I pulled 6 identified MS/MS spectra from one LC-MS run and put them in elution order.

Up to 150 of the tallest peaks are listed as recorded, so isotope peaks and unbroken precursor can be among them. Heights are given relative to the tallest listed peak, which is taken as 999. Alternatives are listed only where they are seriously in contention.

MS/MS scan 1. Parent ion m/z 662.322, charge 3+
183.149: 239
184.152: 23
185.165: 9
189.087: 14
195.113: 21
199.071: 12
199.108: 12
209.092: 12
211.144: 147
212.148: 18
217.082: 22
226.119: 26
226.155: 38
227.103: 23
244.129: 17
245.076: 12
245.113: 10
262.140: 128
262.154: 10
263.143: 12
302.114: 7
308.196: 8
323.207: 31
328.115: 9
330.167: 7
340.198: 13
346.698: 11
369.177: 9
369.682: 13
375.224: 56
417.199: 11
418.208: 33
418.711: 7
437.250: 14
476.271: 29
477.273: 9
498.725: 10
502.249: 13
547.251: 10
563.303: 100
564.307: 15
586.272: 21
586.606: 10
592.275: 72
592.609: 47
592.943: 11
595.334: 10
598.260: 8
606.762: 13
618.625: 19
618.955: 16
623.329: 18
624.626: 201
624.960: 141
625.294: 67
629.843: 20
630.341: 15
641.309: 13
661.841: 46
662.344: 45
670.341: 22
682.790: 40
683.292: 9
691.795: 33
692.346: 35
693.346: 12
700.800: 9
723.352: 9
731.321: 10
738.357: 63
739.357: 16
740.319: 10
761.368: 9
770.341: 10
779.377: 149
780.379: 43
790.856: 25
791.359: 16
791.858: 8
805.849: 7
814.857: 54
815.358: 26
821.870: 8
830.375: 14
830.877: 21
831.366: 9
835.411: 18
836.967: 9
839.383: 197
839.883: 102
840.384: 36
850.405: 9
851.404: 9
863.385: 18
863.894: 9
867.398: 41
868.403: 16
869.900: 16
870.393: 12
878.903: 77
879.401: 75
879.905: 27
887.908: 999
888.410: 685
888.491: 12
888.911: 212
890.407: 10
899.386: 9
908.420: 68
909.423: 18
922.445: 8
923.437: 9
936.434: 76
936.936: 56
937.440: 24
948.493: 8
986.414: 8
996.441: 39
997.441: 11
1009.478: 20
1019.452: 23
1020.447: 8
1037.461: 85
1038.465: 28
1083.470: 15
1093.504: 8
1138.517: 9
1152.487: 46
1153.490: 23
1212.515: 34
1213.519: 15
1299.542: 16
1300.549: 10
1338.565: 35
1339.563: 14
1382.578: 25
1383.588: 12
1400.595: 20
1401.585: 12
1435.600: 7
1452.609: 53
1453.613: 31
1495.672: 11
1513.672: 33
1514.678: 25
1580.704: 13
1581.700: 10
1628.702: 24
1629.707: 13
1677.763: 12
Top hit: LPPPKNWDEESESTIDK
Est. probability: 99%
Close rivals: none
Explained peaks: y2 (262.140), y3 (375.224), y4 (476.271), y5 (563.303), y6 (692.346), y7 (779.377), y8 (908.420), y9 (1037.461), y10 (1152.487), y11 (1338.565), y12 (1452.609), y13 (1580.704), y13 2+ (790.856), y14 (1677.763), y14 2+ (839.383), y15 2+ (887.908), y15 3+ (592.275), y16 2+ (936.434), y16 3+ (624.626), b2 (211.144), b3 (308.196), b8 (948.493), y2-H2O (244.129), y2-NH3 (245.113), y7-H2O (761.368), y8-H2O (890.407), y9-H2O (1019.452), y14-H2O 2+ (830.375), y14-NH3 2+ (830.877), y15-H2O 2+ (878.903), a2 (183.149), internal-ST (189.087), internal-PP (195.113), internal-ES-H2O (199.071), internal-ES (217.082), internal-PK (226.155), internal-DE (245.076), internal-WD (302.114), internal-PPK (323.207), internal-TID (330.167), internal-PKN (340.198), internal-STID (417.199), internal-PPKN (437.250), internal-PPKNW (623.329), internal-PPKNWD (738.357), internal-PKNWDE (770.341), a2 M+1 (184.152), b2 M+1 (212.148), y2 M+1 (263.143), y4 M+1 (477.273), y5 M+1 (564.307), y15 3+ M+1 (592.609), y15 3+ M+2 (592.943), y16 3+ M+1 (624.960), y16 3+ M+2 (625.294), y6 M+1 (693.346), internal-PPKNWD M+1 (739.357), y7 M+1 (780.379), y13 2+ M+1 (791.359), y13 2+ M+2 (791.858), y14 2+ M+1 (839.883), y14 2+ M+2 (840.384), y15-H2O 2+ M+1 (879.401), y15-H2O 2+ M+2 (879.905), y15 2+ M+1 (888.410), y15 2+ M+2 (888.911), y8 M+1 (909.423), y16 2+ M+1 (936.936), y16 2+ M+2 (937.440), y9-H2O M+1 (1020.447), y9 M+1 (1038.465), y10 M+1 (1153.490), y11 M+1 (1339.563), y12 M+1 (1453.613), y13 M+1 (1581.700)

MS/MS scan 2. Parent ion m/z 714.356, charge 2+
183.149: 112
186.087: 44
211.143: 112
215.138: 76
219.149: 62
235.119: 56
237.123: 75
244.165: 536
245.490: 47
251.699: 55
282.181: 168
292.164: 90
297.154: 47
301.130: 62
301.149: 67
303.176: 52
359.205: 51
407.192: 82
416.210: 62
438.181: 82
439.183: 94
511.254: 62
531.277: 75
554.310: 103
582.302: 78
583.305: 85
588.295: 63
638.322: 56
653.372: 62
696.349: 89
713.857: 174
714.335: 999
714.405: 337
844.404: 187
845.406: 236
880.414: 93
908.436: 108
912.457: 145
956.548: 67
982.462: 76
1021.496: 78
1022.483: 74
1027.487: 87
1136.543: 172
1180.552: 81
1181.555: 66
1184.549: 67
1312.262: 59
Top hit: YKDISEYLGDPK
Est. probability: 90%
Close rivals: none
Explained peaks: y2 (244.165), y4 (416.210), y8 (908.436), y9 2+ (511.254), y10 (1136.543), b2 (292.164), b3 (407.192), b10 (1184.549)
Likely interfering peptide: VFSAAASSEAFPSR [z=2] - y3 (359.205), y8 (880.414), y10 (1022.483), y12 (1180.552)

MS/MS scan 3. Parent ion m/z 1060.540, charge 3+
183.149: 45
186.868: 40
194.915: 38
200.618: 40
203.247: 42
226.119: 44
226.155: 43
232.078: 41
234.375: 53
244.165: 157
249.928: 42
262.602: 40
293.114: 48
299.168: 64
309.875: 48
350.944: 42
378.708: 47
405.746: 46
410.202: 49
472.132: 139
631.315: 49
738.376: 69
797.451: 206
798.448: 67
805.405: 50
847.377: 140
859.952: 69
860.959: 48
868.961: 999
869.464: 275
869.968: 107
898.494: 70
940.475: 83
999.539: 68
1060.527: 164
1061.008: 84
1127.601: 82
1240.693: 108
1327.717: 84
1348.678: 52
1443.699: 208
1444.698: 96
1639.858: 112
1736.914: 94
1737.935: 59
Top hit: SEESNTKAPTSTPLPPSQSIQTTPQLSQPK
Est. probability: 90%
Close rivals: none
Explained peaks: y2 (244.165), y7 (797.451), y8 (898.494), y9 (999.539), y10 (1127.601), y11 (1240.693), y12 (1327.717), y15 (1639.858), y16 (1736.914), y16 2+ (868.961), b8 (847.377), b14 (1443.699), y2-H2O (226.155), y16-H2O 2+ (859.952), internal-PQ (226.119), internal-PPSQ (410.202), y7 M+1 (798.448), y16 2+ M+1 (869.464), y16 2+ M+2 (869.968), b14 M+1 (1444.698)

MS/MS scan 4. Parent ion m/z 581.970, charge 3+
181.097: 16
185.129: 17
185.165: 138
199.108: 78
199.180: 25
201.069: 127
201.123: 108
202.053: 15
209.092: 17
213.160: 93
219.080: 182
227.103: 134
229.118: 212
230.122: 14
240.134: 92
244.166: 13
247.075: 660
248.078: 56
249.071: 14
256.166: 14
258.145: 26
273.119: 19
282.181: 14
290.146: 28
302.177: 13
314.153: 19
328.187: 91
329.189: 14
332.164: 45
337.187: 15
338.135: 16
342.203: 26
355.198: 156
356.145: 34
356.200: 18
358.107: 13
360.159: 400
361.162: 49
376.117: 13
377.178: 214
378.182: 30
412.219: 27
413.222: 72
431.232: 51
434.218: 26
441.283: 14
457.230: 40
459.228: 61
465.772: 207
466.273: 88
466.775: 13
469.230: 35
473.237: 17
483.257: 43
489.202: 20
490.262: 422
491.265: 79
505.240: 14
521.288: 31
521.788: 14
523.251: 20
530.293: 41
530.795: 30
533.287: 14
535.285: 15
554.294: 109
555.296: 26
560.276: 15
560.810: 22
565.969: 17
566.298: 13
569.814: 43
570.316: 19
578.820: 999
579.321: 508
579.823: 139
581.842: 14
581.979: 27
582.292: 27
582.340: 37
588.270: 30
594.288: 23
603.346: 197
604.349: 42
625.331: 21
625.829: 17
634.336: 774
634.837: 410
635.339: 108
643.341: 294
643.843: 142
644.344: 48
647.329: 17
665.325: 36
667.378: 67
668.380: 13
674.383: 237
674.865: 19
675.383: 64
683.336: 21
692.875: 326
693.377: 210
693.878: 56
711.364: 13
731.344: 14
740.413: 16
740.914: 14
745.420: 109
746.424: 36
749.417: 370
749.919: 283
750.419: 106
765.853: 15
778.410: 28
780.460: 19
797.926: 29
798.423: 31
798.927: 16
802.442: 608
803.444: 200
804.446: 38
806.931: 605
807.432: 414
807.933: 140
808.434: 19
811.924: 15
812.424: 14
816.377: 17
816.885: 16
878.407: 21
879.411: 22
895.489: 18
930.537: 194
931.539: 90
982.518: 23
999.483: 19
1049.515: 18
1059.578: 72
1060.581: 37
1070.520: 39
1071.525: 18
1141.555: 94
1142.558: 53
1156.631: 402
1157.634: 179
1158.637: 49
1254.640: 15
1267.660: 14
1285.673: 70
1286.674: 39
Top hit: MDLVEPEKGAAILSDR
Est. probability: 99%
Close rivals: none
Explained peaks: y2 (290.146), y3 (377.178), y4 (490.262), y5 (603.346), y5 2+ (302.177), y6 (674.383), y7 (745.420), y8 (802.442), y9 (930.537), y9 2+ (465.772), y10 (1059.578), y10 2+ (530.293), y11 (1156.631), y11 2+ (578.820), y12 (1285.673), y12 2+ (643.341), y13 2+ (692.875), y14 2+ (749.417), y15 2+ (806.931), b2 (247.075), b3 (360.159), b4 (459.228), b5 (588.270), b9 (999.483), b10 (1070.520), b11 (1141.555), b12 (1254.640), y2-NH3 (273.119), y4-NH3 (473.237), y10-H2O 2+ (521.288), y11-H2O 2+ (569.814), y12-H2O (1267.660), y12-H2O 2+ (634.336), y14-H2O 2+ (740.413), y15-H2O 2+ (797.926), a2 (219.080), a3 (332.164), a4 (431.232), a5 (560.276), internal-AI (185.129), internal-LV-CO (185.165), internal-EP-CO (199.108), internal-LS (201.123), internal-EP-H2O (209.092), internal-LV (213.160), internal-EP (227.103), internal-DL (229.118), internal-EK-H2O (240.134), internal-AAI (256.166), internal-EK (258.145), internal-DLV (328.187), internal-PEK-H2O (337.187), internal-EPE-H2O (338.135), internal-LVE (342.203), internal-PEK (355.198), internal-EPE (356.145), internal-PEKG (412.219), internal-DLVE (457.230), internal-PEKGA (483.257), internal-PEKGAA (554.294), internal-DL M+1 (230.122), b2 M+1 (248.078), internal-DLV M+1 (329.189), internal-PEK M+1 (356.200), b3 M+1 (361.162), y3 M+1 (378.182), y9 2+ M+1 (466.273), y9 2+ M+2 (466.775), y4 M+1 (491.265), y10-H2O 2+ M+1 (521.788), y10 2+ M+1 (530.795), internal-PEKGAA M+1 (555.296), y11-H2O 2+ M+1 (570.316), y11 2+ M+1 (579.321), y11 2+ M+2 (579.823), y5 M+1 (604.349), y12-H2O 2+ M+1 (634.837), y12-H2O 2+ M+2 (635.339), y12 2+ M+1 (643.843), y12 2+ M+2 (644.344), y6 M+1 (675.383), y13 2+ M+1 (693.377), y13 2+ M+2 (693.878), y14-H2O 2+ M+1 (740.914), y7 M+1 (746.424), y14 2+ M+1 (749.919), y14 2+ M+2 (750.419), y15-H2O 2+ M+1 (798.423), y15-H2O 2+ M+2 (798.927), y8 M+1 (803.444), y8 M+2 (804.446), y15 2+ M+1 (807.432), y15 2+ M+2 (807.933), y15 2+ M+3 (808.434), y9 M+1 (931.539), y10 M+1 (1060.581), b10 M+1 (1071.525), b11 M+1 (1142.558), y11 M+1 (1157.634), y11 M+2 (1158.637), y12 M+1 (1286.674)

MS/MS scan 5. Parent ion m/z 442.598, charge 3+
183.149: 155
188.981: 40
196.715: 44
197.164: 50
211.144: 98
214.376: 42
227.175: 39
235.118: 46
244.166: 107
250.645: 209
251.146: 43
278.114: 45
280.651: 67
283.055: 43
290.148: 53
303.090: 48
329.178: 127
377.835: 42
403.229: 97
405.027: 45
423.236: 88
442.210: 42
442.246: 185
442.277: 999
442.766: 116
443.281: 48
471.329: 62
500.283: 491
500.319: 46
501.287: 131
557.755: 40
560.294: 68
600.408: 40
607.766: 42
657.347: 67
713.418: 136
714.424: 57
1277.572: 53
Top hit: ADLKTALIPLDR
Est. probability: 90%
Close rivals: none
Explained peaks: y2 (290.148), y3 (403.229), y4 (500.283), y4 2+ (250.645), b7 (713.418), y4 2+ M+1 (251.146), y4 M+1 (501.287), b7 M+1 (714.424)

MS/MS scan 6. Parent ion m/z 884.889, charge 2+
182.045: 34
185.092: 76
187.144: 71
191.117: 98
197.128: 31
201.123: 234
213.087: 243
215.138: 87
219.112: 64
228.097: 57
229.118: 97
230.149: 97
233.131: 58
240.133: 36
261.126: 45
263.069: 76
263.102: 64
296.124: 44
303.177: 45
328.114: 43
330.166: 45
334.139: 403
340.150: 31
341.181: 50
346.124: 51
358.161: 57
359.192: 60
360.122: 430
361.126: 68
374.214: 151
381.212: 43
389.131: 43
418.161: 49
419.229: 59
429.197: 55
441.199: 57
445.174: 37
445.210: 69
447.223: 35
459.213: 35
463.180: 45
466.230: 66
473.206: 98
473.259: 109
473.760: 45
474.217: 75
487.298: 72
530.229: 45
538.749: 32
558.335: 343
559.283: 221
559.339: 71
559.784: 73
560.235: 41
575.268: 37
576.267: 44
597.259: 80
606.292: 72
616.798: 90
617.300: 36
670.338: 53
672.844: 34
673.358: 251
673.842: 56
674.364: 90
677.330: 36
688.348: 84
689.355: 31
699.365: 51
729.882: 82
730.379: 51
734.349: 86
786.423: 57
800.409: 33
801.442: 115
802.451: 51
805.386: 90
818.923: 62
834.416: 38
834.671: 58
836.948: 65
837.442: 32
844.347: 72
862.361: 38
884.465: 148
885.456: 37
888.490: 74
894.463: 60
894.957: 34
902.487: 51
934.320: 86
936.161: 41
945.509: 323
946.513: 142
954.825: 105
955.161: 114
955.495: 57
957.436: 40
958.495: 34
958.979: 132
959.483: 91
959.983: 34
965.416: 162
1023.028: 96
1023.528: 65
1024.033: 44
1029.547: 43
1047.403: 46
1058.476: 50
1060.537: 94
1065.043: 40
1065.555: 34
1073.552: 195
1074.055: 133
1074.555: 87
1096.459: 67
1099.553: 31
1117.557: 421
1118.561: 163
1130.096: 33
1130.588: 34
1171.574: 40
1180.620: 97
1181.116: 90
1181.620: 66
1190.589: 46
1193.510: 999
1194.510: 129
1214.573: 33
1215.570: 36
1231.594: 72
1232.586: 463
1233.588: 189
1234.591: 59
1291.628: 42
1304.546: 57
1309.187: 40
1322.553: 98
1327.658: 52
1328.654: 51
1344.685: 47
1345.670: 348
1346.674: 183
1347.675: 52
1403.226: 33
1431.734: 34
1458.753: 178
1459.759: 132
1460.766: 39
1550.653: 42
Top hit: AFDLEPMC(+57.02)AGAC(+57.02)GEIK
Est. probability: 99%
Close rivals: none
Explained peaks: y5 (606.292), y6 (677.330), y7 (734.349), y8 (805.386), y9 (965.416), y10 (1096.459), y11 (1193.510), y11 2+ (597.259), y12 (1322.553), y14 (1550.653), b2 (219.112), b3 (334.139), b4 (447.223), b5 (576.267), y12-H2O (1304.546), a2 (191.117), a4 (419.229), internal-DLE-H2O (340.150), internal-DLE (358.161), internal-PMC(+57.02) (389.131), y11 M+1 (1194.510)
Likely interfering peptide: VTPDM(+15.99)LGSTGSITITKEDTIILNGDGSKDAIAQR [z=4] - b2 (201.123), y2 (303.177), y3 (374.214), y4 (487.298), y5 (558.335), b5 (560.235), y6 (673.358), y8 (888.490), y9 (945.509), y10 (1060.537), y11 (1117.557), y12 (1231.594), y13 (1344.685)

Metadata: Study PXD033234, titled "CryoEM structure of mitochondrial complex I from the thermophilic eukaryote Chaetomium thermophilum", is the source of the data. The sample derives from Thermochaetoides thermophila. Mitochondrial complex I was purified from the thermophilic fungus Chaetomium thermophilum for a cryo-EM structure study. A single proteomic run checks the protein composition of the purified complex. Sample conditions: material: purified mitochondrial complex I. Protein digestion was performed with trypsin. The instrument in this experiment was Orbitrap Fusion Lumos; ions were fragmented by HCD.